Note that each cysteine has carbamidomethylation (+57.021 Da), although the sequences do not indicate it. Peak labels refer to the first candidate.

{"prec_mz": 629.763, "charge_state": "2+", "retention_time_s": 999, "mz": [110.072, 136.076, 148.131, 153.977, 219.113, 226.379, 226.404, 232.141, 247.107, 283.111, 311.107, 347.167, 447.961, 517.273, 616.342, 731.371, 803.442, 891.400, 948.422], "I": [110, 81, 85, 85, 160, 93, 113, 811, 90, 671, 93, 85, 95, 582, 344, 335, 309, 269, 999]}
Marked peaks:
232.14 y2 +GR
347.17 y3 +D
517.27 y5 +GL
616.34 y6 +V
731.37 y7 +D
891.40 y8 +C
948.42 y9 +G
311.11 b2 +M[Oxidation]Y
247.11 b2-CH4SO
283.11 a2
136.08 Imm-Y
Top candidate: M[Oxidation]YGCDVGLDGR
How sure: secure
Modified residues: oxidation on M1
Calculated monoisotopic mass: 1257.5118 Da
Intensity explained: 81%
Cleavages seen: 7 of 10
Residues the ladder does not order: M1-Y2, G7-L8, G10-R11

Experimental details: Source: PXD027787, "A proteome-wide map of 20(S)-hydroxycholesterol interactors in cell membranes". The biological source of the sample is Mus musculus. Peptides were produced with trypsin as the protease. Fragmentation mode: HCD.